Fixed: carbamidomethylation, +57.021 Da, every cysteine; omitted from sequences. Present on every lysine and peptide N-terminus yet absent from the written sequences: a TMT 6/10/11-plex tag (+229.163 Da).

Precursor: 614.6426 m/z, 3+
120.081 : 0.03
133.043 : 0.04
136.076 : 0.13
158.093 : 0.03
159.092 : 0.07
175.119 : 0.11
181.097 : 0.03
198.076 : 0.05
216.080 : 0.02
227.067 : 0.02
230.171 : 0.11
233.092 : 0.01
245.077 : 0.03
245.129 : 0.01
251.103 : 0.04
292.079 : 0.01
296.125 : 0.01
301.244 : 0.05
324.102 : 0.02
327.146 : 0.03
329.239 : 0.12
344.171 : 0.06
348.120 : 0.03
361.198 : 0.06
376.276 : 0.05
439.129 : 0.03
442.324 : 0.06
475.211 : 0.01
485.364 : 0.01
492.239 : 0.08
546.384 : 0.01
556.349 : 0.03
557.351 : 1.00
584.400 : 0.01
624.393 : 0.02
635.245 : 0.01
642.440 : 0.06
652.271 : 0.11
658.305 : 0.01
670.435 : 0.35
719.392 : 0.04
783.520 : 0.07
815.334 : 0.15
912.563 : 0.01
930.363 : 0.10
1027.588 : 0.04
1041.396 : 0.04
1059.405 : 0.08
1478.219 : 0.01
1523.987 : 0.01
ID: VLDILEDYCMWR, 0.99
Modified residues: only the fixed ones
Elemental formula: C80[13C]4H129N18[15N]O23S2
Monoisotopic mass: 1840.9055 Da
Matched intensity: 87%
Bonds covered: 11 of 11
From protein: SWI/SNF-related matrix-associated actin-dependent regulator of chromatin subfamily A member 5 (SMARCA5, O60264)
Location: 511-522
Species: Homo sapiens
Neutral mass: 1840.906 Da
Matched peaks: 133.043 C(cam) immonium; 136.076 Y immonium; 158.093 y1-NH3; 159.092 W immonium; 175.119 y1; 227.067 int ED-H2O; 230.171 whole tag; 245.077 int ED; 292.079 int CM; 301.244 a1; 324.102 int YC; 329.239 b1; 344.171 y2-NH3; 361.198 y2; 439.129 int DYC; 442.324 b2; 475.211 y3-NH3; 492.239 y3; 557.351 b3; 635.245 y4-NH3; 642.440 a4; 652.271 y4; 670.435 b4; 783.520 b5; 815.334 y5; 912.563 b6; 930.363 y6; 1027.588 b7; 1041.396 y7-H2O; 1059.405 y7

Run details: Sample origin: Homo sapiens. Conditions of this sample: material: lung tissue; clinical group: never-smoker lung adenocarcinoma without EGFR or ALK alteration; extract: tryptic peptides, high-pH reversed-phase fraction, global proteome; fraction: 5. The proteins had been digested by trypsin. The measurements used Q Exactive as the mass spectrometer and HCD for fragmentation.